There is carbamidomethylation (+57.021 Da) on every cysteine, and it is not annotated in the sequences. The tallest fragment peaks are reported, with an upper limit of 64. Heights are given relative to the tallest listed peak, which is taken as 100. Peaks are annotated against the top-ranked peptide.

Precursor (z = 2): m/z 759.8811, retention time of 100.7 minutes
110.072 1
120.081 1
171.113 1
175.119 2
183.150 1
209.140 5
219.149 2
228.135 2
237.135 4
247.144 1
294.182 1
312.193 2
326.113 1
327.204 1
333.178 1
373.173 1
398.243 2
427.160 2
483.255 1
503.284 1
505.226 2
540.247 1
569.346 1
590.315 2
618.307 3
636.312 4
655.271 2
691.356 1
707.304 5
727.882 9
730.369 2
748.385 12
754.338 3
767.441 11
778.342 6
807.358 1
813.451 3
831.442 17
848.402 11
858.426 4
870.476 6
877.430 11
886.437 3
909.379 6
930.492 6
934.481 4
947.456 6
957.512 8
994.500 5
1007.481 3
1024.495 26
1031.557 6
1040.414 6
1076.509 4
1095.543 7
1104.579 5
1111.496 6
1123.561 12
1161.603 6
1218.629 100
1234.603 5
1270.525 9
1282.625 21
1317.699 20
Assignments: H immonium = 110.072, F immonium = 120.081, y1 = 175.119, a2 = 209.140, b2 = 237.135, y5-64 = 569.346, y13^2 = 691.356, p-64^2 = 727.882, a9 = 858.426, b9 = 886.437, y8 = 934.481, y9-64 = 957.512, y10-64 = 1104.579, y11-64 = 1161.603, y12-64 = 1218.629, y12 = 1282.625, y13-64 = 1317.699
Best candidate: HVGGFSGPFPM[Oxidation]TLR
Posterior probability: 90%
Not ruled out: -
Mods: oxidation on M11
Theoretical neutral mass: 1517.7449 Da
Matched intensity: 45%
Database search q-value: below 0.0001
Taxon: Toxoplasma gondii
Precursor neutral mass: 1517.748 Da
Residues whose order the peaks leave open: G3-S6, G7-F9, P10-L13

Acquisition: Species listed for the study: Homo sapiens and Toxoplasma gondii RH. The sample: strain: RH AP2XII-1 mAID / AP2XI-2 mAID; material: infected human foreskin fibroblast cells; genotype: AP2XII-1 and AP2XI-2 conditional double knockdown (auxin-inducible degron); treatment: indole-3-acetic acid (AP2 depletion); time: 48 h; medium: DMEM with 10% fetal bovine serum. Proteins were digested with trypsin. Data were collected on Q Exactive HF.